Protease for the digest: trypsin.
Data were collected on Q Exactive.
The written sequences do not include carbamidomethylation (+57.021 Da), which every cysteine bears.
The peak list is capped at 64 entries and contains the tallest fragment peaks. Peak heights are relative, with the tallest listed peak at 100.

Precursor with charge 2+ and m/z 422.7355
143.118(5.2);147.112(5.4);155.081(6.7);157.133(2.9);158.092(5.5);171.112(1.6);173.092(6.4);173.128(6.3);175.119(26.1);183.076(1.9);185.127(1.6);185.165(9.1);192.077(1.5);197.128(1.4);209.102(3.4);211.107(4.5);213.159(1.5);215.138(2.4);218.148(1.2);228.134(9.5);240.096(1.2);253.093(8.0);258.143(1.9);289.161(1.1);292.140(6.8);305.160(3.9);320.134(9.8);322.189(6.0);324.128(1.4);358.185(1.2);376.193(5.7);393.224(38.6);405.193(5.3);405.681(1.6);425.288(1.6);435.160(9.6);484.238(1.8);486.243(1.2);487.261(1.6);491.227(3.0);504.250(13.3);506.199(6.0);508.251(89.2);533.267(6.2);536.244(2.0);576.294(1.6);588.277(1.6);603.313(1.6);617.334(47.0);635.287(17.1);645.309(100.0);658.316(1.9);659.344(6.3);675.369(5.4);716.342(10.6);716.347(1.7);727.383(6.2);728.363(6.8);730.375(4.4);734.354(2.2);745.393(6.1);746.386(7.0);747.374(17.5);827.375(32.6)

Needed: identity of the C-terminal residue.
Arginine [R].

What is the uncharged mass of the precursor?
It comes to 843.456 Da, via (m/z − 1.00728) × 2.

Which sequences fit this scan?
VQIQSNR - 99%

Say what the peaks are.
617.334 [y_5] | 175.119 [y_1] | 504.250 [y_4] | 228.134 [b_2] | 728.363 [y_6-NH3] | 727.383 [y_6-H2O] | 745.393 [y_6] | 376.193 [y_3] | 158.092 [y_1-NH3] | 211.107 [b_2-NH3] | 486.243 [y_4-H2O] | 358.185 [y_3-H2O] | 289.161 [y_2]

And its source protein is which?
Microtubule-actin cross-linking factor 1, isoforms 1/2/3/4/5 (MACF1, Q9UPN3), residues 246 to 252.

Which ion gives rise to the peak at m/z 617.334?
The ion y_5 gives the peak at m/z 617.334; it corresponds to the last 5 residues (IQSNR), charge 1+.